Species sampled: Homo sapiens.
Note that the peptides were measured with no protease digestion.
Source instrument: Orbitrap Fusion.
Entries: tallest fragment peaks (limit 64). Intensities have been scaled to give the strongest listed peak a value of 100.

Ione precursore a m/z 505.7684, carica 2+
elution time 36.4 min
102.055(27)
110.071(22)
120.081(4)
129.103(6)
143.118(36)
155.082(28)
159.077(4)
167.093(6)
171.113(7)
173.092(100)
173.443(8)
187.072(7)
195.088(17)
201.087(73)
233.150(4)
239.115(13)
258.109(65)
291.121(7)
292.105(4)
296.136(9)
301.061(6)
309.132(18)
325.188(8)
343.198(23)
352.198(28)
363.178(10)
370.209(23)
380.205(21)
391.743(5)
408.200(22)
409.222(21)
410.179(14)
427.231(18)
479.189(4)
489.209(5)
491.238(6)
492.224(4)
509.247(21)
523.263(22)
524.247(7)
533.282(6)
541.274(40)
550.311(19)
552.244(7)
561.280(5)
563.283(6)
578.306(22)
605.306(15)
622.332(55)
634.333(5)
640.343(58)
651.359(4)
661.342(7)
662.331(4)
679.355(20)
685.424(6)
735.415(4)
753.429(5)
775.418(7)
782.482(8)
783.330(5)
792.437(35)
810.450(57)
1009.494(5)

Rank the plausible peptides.
AEGIVNGHTL, probability 0.99

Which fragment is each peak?
102.055 imm(E); 110.071 imm(H); 143.118 internal-GI-28; 159.077 internal-EG-28; 167.093 internal-GH-28; 171.113 internal-GI; 173.092 a2; 187.072 internal-EG; 195.088 internal-GH; 201.087 b2; 233.150 y2; 239.115 internal-HT; 258.109 b3; 296.136 internal-GHT; 309.132 internal-NGH; 352.198 y3-18; 370.209 y3; 408.200 internal-VNGH; 409.222 y4-18; 410.179 internal-NGHT; 427.231 y4; 523.263 y5-18; 524.247 y5-17; 541.274 y5; 622.332 y6-18; 640.343 y6; 735.415 y7-18; 753.429 y7; 792.437 y8-18; 810.450 y8

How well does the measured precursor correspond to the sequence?
Against the calculated m/z of 505.7669, the error is +3.0 ppm.

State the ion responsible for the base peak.
m/z 173.092 is identified as a2, representing the first 2 residues (AE), charge 1+, minus CO.

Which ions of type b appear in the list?
b2 and b3.